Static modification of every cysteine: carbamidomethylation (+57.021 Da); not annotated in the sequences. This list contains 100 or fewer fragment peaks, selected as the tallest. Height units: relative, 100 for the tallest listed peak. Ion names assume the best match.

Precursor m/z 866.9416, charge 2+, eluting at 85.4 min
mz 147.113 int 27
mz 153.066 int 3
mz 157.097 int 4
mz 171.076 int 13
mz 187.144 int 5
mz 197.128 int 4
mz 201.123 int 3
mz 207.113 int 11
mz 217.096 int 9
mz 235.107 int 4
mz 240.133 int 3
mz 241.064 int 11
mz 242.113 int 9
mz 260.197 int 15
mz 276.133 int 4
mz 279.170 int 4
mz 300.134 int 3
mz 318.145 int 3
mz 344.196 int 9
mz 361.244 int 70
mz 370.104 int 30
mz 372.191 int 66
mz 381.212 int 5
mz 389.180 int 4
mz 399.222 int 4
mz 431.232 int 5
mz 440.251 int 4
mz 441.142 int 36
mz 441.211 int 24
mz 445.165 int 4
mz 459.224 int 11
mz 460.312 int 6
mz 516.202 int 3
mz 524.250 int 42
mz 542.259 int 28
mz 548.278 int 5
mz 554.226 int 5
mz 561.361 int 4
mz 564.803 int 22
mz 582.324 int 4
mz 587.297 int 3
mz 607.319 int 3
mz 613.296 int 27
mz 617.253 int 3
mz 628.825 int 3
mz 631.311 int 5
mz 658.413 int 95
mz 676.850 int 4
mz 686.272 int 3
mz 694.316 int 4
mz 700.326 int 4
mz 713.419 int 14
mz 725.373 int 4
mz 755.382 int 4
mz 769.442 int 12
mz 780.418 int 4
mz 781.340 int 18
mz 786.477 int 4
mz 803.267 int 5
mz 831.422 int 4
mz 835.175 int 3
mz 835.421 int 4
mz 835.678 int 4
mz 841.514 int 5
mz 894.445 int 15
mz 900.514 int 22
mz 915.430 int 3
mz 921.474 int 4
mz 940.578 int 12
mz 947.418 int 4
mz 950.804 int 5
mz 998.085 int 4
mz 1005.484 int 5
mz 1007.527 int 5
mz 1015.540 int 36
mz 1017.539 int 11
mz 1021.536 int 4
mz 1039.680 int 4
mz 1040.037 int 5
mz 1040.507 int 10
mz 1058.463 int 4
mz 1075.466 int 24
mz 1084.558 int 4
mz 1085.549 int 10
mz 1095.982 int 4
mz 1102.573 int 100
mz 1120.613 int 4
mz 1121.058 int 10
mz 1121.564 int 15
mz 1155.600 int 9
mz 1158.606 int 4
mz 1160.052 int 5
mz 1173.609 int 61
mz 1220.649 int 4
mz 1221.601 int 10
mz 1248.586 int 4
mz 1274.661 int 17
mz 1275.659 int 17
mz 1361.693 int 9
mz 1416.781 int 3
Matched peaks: 147.11: y_1, 260.20: y_2, 361.24: y_3, 460.31: y_4, 561.36: y_5, 658.41: y_6, 786.48: y_7, 900.51: y_8, 1015.54: y_9, 1102.57: y_10, 1173.61: y_11, 1274.66: y_12, 1361.69: y_13, 372.19: b_3, 459.22: b_4, 631.31: b_6, 947.42: b_9, 1075.47: b_10, 769.44: y_7-NH3, 1084.56: y_10-H2O, 1085.55: y_10-NH3, 1155.60: y_11-H2O, 628.83: y_12-H2O^2, 207.11: b_2-H2O, 441.21: b_4-H2O, 542.26: b_5-H2O, 613.30: b_6-H2O, 700.33: b_7-H2O, 197.13: a_2, 344.20: a_3, 201.12: internal TV, 217.10: internal FS-H2O, 235.11: internal FS, 399.22: internal PTVT, 445.17: internal SDNQ, 1275.66: y_12 isotope
Rank 1: [Gln->pyro-Glu]-QIFSTASDNQPTVTIK (confidence 0.99)
PTMs: cyclisation to pyroglutamate on the N-terminus
Elemental formula: C76H121N19O27
Observed mass: 1731.869 Da

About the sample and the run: The origin of the sample is Homo sapiens. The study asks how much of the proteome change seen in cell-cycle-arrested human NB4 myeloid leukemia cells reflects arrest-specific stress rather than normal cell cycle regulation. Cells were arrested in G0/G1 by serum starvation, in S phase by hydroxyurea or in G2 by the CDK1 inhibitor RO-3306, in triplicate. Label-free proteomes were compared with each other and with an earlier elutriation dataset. Conditions of this sample: strain: NB4; material: cells; medium: RPMI-1640; method: label-free nanoLC-MS/MS, Q Exactive, Top10 HCD. MS2 fragmentation method: HCD.